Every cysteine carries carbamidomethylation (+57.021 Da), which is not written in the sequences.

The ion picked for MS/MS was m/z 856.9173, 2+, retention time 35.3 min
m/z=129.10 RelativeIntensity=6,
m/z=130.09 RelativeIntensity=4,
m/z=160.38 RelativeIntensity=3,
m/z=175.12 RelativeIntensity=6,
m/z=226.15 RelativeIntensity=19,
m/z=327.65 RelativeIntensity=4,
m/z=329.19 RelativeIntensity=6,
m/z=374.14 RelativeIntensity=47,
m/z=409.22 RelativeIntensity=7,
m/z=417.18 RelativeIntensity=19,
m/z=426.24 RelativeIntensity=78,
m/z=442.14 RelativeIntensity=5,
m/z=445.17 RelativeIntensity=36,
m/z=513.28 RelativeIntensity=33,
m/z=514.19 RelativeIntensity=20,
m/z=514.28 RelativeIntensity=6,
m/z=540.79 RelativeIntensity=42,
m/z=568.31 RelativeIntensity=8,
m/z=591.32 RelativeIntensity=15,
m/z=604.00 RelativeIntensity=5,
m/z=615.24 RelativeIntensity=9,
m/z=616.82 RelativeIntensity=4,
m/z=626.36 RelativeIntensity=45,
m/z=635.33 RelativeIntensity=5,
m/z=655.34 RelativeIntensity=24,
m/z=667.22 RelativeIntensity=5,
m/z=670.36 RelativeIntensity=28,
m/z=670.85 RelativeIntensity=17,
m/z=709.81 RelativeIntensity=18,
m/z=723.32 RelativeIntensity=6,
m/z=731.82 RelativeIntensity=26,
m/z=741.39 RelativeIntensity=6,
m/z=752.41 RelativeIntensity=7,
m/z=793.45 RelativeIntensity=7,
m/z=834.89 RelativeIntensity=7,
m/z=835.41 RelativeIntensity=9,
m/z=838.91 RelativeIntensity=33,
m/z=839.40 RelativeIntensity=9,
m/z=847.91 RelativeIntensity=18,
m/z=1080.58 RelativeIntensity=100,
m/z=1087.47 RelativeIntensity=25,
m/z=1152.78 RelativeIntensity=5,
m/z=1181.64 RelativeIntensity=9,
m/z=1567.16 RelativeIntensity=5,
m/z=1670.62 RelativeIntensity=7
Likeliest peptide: [Gln->pyro-Glu]-QFDASTPKNDISPPGR (0.99)
Modified residues: cyclisation to pyroglutamate on the N-terminus
Precursor error: +2.0 ppm
Intensity explained: 75%
Bond coverage: 10 of 15
From protein: DNA excision repair protein ERCC-6-like (ERCC6L, Q2NKX8)
Location: 1058-1073
Measured neutral mass: 1711.820 Da
Ions assigned:
175.12: y1+
329.19: y3+
426.24: y4+
513.28: y5+
626.36: y6+
741.39: y7+
1080.58: y10+
540.79: y10++
1181.64: y11+
591.32: y11++
670.36: y13++
374.14: b3+
445.17: b4+
1087.47: b10+
409.22: y4-NH3+
514.19: b5-H2O+
615.24: b6-H2O+
417.18: a4+
847.91: p-H2O++
226.15: internal PK
568.31: internal PKNDI
655.34: internal PKNDIS

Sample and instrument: Sampled organism(s): Homo sapiens. For digestion, trypsin was used. MS/MS fragmentation: HCD.